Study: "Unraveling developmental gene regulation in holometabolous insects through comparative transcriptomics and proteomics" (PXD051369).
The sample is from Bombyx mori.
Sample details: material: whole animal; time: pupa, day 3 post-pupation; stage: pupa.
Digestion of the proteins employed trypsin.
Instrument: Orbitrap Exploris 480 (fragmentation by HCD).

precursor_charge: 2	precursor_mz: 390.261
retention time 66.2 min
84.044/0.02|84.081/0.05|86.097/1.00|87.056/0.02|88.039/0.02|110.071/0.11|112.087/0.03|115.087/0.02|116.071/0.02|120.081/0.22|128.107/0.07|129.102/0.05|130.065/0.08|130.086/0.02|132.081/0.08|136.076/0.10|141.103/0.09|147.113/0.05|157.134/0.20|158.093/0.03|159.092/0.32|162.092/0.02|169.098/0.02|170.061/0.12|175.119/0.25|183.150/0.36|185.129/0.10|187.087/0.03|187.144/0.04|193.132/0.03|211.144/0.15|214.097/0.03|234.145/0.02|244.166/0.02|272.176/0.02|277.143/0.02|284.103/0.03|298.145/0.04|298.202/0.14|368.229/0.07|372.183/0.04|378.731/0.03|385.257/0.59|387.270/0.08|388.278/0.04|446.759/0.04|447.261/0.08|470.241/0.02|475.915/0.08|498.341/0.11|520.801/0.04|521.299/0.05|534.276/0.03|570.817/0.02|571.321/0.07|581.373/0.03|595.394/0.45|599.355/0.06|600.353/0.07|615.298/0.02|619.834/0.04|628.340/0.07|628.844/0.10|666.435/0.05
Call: IAPLPIR, probability 99%
Modified residues: none
Matched intensity: 58%
Cleavages seen: 5 of 6
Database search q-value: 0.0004
Order not fixed by the main ion series: P5-I6
Labelled peaks: immonium L/I = 86.097, y3 = 385.257, y5 = 595.394, int. PL-28 = 183.150, y1 = 175.119, a2 = 157.134, int. PL = 211.144, y5(2+) = 298.202, y4 = 498.341, b2 = 185.129, int. AP-28 = 141.103, y3-17 = 368.229, y6 = 666.435, immonium R-17 = 112.087, y1-17 = 158.093, int. AP = 169.098